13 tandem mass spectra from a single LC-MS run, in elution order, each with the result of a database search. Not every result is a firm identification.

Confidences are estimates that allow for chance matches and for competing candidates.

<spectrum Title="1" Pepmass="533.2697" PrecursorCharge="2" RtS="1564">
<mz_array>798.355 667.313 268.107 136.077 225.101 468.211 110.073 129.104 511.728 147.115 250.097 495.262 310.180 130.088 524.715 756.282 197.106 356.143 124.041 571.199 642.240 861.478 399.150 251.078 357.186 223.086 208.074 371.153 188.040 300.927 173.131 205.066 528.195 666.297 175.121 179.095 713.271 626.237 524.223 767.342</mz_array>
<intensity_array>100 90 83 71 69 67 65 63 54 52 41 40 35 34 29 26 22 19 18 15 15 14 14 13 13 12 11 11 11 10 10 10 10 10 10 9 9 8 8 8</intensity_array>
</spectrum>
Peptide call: GM[Oxidation]STAEVVQK (confidence 60%)
Identified fragments:
130.088	y1-NH3
147.115	y1
205.066	b2
861.478	y8

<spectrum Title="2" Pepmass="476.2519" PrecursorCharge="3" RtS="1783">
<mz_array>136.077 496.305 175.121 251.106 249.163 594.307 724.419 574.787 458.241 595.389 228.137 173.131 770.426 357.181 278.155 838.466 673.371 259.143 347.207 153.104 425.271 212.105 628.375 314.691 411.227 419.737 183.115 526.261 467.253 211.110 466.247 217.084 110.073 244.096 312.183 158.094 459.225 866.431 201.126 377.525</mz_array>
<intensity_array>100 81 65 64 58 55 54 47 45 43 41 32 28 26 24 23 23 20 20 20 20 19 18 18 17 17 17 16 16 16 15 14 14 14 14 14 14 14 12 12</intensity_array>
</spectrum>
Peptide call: VTSHDLNLEDKR (confidence 60%)
Identified fragments:
110.073	immonium H
158.094	y1-NH3
173.131	a2
175.121	y1
183.115	b2-H2O
201.126	b2

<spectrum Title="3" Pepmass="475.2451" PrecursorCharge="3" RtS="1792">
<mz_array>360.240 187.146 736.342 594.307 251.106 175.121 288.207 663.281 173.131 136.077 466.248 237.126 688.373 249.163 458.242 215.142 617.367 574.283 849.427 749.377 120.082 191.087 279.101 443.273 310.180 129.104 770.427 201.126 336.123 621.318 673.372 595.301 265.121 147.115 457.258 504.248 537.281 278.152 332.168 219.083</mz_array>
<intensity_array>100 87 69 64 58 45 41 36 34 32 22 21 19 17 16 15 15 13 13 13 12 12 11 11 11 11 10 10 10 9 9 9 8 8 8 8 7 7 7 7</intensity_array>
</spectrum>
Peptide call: LYPNASHTTTYR (confidence 60%)
Identified fragments:
136.077	immonium Y
175.121	y1
249.163	a2
574.283	y10++

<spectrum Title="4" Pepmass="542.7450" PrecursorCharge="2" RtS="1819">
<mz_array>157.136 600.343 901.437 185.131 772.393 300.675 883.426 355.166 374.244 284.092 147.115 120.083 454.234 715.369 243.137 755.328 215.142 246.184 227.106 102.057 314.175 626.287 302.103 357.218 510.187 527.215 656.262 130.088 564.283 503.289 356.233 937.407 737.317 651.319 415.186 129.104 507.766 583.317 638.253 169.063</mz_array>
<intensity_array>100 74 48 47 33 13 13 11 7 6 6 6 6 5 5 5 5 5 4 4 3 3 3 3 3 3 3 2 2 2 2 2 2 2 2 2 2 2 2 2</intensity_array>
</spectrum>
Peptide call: FGNDSPEYR (confidence 90%)
Identified fragments:
120.083	immonium F
564.283	y4
651.319	y5
937.407	y8

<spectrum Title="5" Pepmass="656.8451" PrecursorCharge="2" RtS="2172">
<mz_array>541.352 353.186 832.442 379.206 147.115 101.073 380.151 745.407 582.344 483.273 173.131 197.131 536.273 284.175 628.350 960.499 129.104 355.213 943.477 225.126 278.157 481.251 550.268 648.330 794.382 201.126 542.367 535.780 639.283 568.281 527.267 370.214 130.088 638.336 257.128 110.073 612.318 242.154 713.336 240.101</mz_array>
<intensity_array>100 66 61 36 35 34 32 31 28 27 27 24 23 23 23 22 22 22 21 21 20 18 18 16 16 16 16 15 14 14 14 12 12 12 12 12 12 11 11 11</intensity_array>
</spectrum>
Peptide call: [Gln->pyro-Glu]-QLQQSYVQAHK (confidence 99%)
Identified fragments:
101.073	immonium Q
110.073	immonium H
129.104	y1-H2O
130.088	y1-NH3
147.115	y1
197.131	a2
225.126	b2
242.154	int(LQ)
257.128	int(QQ)
284.175	y2
353.186	b3
355.213	y3
370.214	int(LQQ)
481.251	b4
483.273	y4
535.780	y9-H2O++
536.273	y9-NH3++
550.268	b5-H2O
568.281	b5
582.344	y5
648.330	precursor-NH3++
713.336	b6-H2O
745.407	y6
832.442	y7
943.477	y8-NH3
960.499	y8

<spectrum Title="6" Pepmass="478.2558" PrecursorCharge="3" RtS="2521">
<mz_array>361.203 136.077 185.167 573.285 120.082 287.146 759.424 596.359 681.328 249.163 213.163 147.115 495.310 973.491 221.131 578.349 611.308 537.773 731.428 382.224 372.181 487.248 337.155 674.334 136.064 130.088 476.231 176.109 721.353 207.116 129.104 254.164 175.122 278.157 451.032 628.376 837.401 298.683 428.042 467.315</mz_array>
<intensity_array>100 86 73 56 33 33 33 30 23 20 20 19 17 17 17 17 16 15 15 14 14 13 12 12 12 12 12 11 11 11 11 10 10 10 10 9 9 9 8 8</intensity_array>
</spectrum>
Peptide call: RPQLTYTPDWR (confidence 99%)
Identified fragments:
136.077	immonium Y
175.122	y1
254.164	b2
287.146	y4++
298.683	b5++
361.203	y2
382.224	b3
467.315	a4
476.231	y3
495.310	b4
573.285	y4
578.349	b5-H2O
596.359	b5
674.334	y5
731.428	a6
759.424	b6
837.401	y6

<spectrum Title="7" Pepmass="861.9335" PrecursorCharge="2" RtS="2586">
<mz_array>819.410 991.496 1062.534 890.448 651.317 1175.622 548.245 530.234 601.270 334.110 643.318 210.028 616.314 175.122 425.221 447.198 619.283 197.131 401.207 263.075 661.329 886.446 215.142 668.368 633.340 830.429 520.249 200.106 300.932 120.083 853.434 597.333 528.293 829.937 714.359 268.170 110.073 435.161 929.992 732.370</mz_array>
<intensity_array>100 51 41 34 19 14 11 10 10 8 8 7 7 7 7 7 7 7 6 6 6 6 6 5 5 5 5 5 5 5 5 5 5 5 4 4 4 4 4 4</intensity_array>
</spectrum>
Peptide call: LTADM[Oxidation]LATAPAPESYR (confidence 99%)
Identified fragments:
175.122	y1
197.131	b2-H2O
215.142	b2
263.075	int(DM[Oxidation])
268.170	b3-H2O
334.110	int(ADM[Oxidation])
401.207	b4
425.221	y3
435.161	int(TADM[Oxidation])
447.198	int(ADM[Oxidation]L)
520.249	a5
530.234	b5-H2O
548.245	b5
597.333	b6-CH4SO
633.340	a6
643.318	b6-H2O
651.317	y5
661.329	b6
668.368	b7-CH4SO
714.359	b7-H2O
732.370	b7
819.410	y7
829.937	precursor-CH4SO++
886.446	b9-H2O
890.448	y8
991.496	y9
1062.534	y10
1175.622	y11

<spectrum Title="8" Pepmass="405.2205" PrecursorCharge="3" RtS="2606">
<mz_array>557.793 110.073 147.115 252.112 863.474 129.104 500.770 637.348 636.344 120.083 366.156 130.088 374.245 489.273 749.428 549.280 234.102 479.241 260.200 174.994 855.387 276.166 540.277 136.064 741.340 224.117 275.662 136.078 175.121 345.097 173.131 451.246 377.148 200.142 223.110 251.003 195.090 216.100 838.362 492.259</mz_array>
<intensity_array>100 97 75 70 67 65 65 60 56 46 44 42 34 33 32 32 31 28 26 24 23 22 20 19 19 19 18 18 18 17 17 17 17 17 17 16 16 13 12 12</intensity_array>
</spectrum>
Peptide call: VGGHNLFDNLK (confidence 99%)
Identified fragments:
110.073	immonium H
120.083	immonium F
129.104	a2
130.088	y1-NH3
147.115	y1
195.090	int(GH)
224.117	int(HN-CO)
252.112	int(HN)
260.200	y2
366.156	int(GGHN)
374.245	y3
377.148	int(FDN)
489.273	y4
492.259	y8-NH3++
500.770	y8++
549.280	y10-NH3++
557.793	y10++
636.344	y5
749.428	y6
863.474	y7

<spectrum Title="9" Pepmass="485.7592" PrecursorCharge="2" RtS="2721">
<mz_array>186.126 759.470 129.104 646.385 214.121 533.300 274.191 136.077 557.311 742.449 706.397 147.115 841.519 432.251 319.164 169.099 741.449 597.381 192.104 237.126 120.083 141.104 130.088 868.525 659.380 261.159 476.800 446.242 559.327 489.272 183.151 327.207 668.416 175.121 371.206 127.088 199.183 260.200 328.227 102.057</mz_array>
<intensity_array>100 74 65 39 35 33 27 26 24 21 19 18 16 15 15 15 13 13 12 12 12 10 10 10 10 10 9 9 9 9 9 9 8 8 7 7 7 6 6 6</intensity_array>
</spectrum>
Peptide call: YTFIGDVR (confidence 99%)
Identified fragments:
120.083	immonium F
136.077	immonium Y
175.121	y1
237.126	a2
274.191	y2
371.206	y3-H2O
446.242	y4
559.327	y5
706.397	y6
Probably mixed in: VRDIIAEGIDINK (3+), giving y1 147.115, y2 261.159, y4 489.272, b5 597.381, y6 659.380, b6 668.416

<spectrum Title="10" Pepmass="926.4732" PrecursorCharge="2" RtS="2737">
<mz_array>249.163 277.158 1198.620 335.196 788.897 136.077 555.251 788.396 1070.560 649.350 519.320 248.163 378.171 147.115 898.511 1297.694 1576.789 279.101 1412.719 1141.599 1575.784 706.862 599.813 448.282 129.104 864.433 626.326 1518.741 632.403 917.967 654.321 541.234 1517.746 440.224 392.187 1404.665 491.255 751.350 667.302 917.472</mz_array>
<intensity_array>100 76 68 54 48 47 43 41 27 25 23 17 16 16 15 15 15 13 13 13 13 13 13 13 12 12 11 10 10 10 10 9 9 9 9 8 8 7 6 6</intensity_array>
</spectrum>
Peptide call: YIYDVGAGDHEIAISTK (confidence 99%)
Identified fragments:
129.104	y1-H2O
136.077	immonium Y
147.115	y1
248.163	y2
249.163	a2
277.158	b2
279.101	int(YD)
335.196	y3
378.171	int(YDV)
392.187	int(IYD)
440.224	b3
448.282	y4
491.255	int(IYDV)
519.320	y5
555.251	b4
599.813	y12++
626.326	a5
632.403	y6
649.350	y13++
654.321	b5
706.862	y14++
788.396	y15++
788.897	y15++ M+1
898.511	y8
917.472	precursor-H2O++
917.967	precursor-H2O++ M+1
1070.560	y10
1141.599	y11
1198.620	y12
1297.694	y13
1404.665	b13
1412.719	y14
1517.746	b14
1518.741	b14 M+1
1575.784	y15
1576.789	y15 M+1

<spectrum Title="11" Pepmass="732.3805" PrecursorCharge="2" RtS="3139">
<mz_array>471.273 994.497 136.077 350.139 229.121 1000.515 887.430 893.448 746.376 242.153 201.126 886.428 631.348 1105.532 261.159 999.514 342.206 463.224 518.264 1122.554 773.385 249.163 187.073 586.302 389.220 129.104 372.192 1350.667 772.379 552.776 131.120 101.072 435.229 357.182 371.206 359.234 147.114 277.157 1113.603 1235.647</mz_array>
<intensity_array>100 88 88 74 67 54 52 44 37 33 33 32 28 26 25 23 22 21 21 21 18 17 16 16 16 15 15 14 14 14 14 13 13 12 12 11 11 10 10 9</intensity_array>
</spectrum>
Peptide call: IDLQTFDLEQNK (confidence 99%)
Identified fragments:
101.072	immonium Q
129.104	y1-H2O
147.114	y1
201.126	a2
229.121	b2
242.153	int(LQ)
261.159	y2
342.206	b3
357.182	int(DLQ)
371.206	y3-H2O
372.192	y3-NH3
389.220	y3
518.264	y4
552.776	y9-H2O++
631.348	y5
746.376	y6
893.448	y7
994.497	y8
1105.532	y9-NH3
1122.554	y9
1235.647	y10
1350.667	y11
Probably mixed in: GEYIINWDPQAR (2+), giving b2 187.073, b3 350.139, b4 463.224, y4 471.273, y5 586.302, y6 772.379, y7 886.428, y8 999.514

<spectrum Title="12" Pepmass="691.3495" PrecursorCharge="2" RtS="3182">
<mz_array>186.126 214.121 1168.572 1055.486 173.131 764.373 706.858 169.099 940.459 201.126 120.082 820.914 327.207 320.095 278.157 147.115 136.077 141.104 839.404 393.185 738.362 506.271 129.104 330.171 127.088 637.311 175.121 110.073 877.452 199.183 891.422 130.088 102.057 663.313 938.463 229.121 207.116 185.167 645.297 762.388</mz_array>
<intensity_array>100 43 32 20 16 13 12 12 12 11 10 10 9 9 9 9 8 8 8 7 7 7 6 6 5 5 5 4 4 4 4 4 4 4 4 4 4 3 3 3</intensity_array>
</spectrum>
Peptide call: NVLDTTTMLDMK (confidence 99%)
Identified fragments:
129.104	y1-H2O
130.088	y1-NH3
147.115	y1
186.126	a2
201.126	int(LD-CO)
214.121	b2
229.121	int(LD)
278.157	y2
327.207	b3
330.171	int(LDT)
393.185	y3
506.271	y4
637.311	y5
738.362	y6
839.404	y7
940.459	y8
1055.486	y9
1168.572	y10

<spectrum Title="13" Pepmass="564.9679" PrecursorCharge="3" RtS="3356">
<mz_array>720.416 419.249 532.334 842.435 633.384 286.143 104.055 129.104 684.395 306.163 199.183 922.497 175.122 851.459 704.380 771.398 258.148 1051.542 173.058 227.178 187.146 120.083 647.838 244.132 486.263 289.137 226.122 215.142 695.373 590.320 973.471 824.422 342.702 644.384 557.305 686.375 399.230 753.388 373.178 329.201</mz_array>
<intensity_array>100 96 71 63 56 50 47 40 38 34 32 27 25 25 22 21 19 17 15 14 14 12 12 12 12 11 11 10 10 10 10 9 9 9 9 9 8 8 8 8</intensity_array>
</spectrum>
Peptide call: DGLLDKEAMSTLIMR (confidence 99%)
Identified fragments:
104.055	immonium M
173.058	b2
175.122	y1
187.146	int(TL-CO)
199.183	int(LL-CO)
215.142	int(TL)
227.178	int(LL)
244.132	int(DK)
258.148	a3
286.143	b3
289.137	y2-NH3
306.163	y2
373.178	int(DKE)
399.230	b4
419.249	y3
486.263	int(LDKE)
532.334	y4
590.320	y10++
633.384	y5
647.838	y11++
695.373	y12-H2O++
704.380	y12++
720.416	y6
753.388	b7-H2O
771.398	b7
824.422	b8-H2O
842.435	b8
851.459	y7
922.497	y8
973.471	b9
1051.542	y9

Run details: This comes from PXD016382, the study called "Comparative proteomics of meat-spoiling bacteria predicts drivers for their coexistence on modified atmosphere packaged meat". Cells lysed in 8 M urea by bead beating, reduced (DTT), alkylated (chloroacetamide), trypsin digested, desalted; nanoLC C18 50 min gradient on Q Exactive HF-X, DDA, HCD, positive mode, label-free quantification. Recorded for this sample: material: bacterial cells; medium: meat simulation medium; time: exponential growth phase. Digestion protease: trypsin. The instrument in this experiment was Q Exactive HF-X; ions were fragmented by HCD.